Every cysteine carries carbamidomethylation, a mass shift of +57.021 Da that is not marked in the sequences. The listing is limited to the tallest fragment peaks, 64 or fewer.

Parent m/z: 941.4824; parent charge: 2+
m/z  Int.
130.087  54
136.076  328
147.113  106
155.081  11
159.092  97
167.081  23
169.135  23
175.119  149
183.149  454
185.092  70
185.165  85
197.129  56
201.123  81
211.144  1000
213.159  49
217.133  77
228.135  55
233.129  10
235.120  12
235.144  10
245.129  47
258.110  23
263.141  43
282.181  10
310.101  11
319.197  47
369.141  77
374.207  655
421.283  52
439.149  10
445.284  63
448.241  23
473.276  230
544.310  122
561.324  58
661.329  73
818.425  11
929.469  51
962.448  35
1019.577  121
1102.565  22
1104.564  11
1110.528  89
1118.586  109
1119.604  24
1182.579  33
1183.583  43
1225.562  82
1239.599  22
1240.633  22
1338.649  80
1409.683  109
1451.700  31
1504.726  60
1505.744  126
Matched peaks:
y1 +K 147.11
y3 +TA 319.20
y4 +E 448.24
y5 +L 561.32
y7 +QE 818.43
y9 +YE 1110.53
y10 +D 1225.56
y11 +L 1338.65
y12 +A 1409.68
b2 +[Delta:H(2)C(2)]-LA 211.14
b3 +Y 374.21
b4 +V 473.28
b5 +A 544.31
y1-NH3 130.09
y2-NH3 201.12
a2 183.15
a4 445.28
internal YV-CO 235.14
internal EQ 258.11
internal YV 263.14
imm(Y) 136.08
Match: [Delta:H(2)C(2)]-LAYVALDYEQELETAK, highly likely, 90%
Precursor error: +5.0 ppm | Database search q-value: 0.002 | Order not fixed by the main ion series: L1-A2, Y8-E9, Q10-E11, T14-A15

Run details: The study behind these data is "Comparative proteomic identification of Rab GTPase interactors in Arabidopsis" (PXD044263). Source species: Arabidopsis thaliana. Experimental condition: strain: Col-0; material: roots; treatment: naphthyl acetic acid; dose: 5 µM; time: 3 days after treatment (17 days growth); medium: 0.3x Murashige and Skoog, 1% sucrose, liquid; extract: anti-GFP co-immunoprecipitation of crosslinked microsomes. Digest: trypsin. The instrument was Q Exactive.